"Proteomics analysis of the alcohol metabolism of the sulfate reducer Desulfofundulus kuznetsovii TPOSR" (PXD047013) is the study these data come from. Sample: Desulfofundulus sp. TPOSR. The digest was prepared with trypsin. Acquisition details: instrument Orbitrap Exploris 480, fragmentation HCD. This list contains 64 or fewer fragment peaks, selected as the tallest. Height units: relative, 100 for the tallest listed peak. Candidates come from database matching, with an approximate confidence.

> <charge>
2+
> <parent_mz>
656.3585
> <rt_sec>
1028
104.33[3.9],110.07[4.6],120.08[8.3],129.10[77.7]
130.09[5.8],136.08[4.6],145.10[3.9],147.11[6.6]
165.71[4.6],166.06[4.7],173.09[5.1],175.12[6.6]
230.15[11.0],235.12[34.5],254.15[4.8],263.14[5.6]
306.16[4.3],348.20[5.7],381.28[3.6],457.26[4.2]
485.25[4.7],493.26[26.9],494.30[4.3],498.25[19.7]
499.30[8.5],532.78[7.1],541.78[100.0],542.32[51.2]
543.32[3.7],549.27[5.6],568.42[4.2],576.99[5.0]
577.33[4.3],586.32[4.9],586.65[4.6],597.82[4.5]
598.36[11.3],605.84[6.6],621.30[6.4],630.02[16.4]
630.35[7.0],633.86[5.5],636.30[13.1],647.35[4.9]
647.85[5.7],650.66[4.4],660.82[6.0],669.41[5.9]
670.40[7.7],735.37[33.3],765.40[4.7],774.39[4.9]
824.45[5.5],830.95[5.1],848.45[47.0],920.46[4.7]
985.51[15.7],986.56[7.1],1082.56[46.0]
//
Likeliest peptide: TKPHLVSGWMR [high]
Molecular formula: C59H94N18O14S | Error: +8.1 ppm | Explained intensity: 51% | Neutral mass: 1310.702 Da | Specificity: one end was not made by the enzyme
Labelled peaks:
175.12 → y1
306.16 → y2
549.27 → y4
636.30 → y5
735.37 → y6
848.45 → y7
985.51 → y8
493.26 → y8++
1082.56 → y9
541.78 → y9++
605.84 → y10++
230.15 → b2
532.78 → y9-H2O++
647.35 → prec-H2O++
647.85 → prec-NH3++
235.12 → internal PH
348.20 → internal PHL
110.07 → Imm-H